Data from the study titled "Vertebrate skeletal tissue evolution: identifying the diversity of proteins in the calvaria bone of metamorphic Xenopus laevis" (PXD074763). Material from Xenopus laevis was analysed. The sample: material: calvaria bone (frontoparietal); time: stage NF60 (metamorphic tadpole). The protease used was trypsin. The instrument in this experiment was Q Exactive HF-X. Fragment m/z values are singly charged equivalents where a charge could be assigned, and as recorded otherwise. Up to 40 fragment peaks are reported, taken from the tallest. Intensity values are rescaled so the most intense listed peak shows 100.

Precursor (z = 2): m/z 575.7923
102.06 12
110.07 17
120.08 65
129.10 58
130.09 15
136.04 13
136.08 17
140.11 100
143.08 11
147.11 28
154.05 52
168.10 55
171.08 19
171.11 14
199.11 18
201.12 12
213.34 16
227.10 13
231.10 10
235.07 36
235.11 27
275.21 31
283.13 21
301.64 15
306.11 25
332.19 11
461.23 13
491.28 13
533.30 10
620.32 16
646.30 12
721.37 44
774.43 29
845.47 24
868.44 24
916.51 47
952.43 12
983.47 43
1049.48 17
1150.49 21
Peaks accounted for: 147.11 -> y_1, 332.19 -> y_3, 461.23 -> y_4, 774.43 -> y_7, 845.47 -> y_8, 916.51 -> y_9, 235.07 -> b_2, 306.11 -> b_3, 129.10 -> y_1-18, 130.09 -> y_1-17, 201.12 -> y_2-17, 171.08 -> b_2-64, 102.06 -> immonium E
Leading candidate: SM[Oxidation]AASILENAK [99%]
Modified residues: oxidation on M2; Chemical formula: C47H83N13O18S; Precursor mass error: +0.1 ppm; Bond coverage: 6 of 10; Protein match: Resistin-like beta (retn.1.S, A0A310UEM8); Protein positions: 38-48; Order not fixed by the main ion series: S1-M2, S5-L7, N9-A10